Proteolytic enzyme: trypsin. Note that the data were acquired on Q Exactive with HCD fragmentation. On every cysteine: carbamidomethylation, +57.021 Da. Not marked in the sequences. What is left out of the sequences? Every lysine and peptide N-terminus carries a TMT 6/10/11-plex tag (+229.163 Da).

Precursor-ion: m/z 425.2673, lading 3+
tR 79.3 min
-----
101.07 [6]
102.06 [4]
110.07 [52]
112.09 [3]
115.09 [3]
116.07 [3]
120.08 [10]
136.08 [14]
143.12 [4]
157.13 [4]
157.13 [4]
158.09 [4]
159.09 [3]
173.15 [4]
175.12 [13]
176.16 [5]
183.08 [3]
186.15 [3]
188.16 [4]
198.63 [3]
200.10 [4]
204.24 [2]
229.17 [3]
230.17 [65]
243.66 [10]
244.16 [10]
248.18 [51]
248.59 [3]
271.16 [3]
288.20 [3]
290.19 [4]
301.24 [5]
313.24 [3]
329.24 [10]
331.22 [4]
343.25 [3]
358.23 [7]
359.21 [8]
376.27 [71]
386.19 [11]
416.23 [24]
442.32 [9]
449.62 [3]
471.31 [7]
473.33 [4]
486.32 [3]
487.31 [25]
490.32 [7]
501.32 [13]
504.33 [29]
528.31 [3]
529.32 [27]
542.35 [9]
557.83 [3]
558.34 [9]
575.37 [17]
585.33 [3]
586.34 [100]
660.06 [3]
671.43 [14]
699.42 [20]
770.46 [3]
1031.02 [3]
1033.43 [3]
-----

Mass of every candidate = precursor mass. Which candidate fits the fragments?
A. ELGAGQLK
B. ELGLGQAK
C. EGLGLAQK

Option C, EGLGLAQK. How many b and y ions does each candidate match? 3 for A, 5 for B and 9 for C.

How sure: high
Fragment annotation:
376.27 y1
504.33 y2
575.37 y3
359.21 b1
416.23 b2
529.32 b3
586.34 b4
699.42 b5
770.46 b6
486.32 y2-H2O
487.31 y2-NH3
244.16 y2-NH3++
558.34 y3-NH3
671.43 y4-NH3
331.22 a1
501.32 a3
200.10 internal AQ
101.07 imm Q
102.06 imm E
230.17 whole tag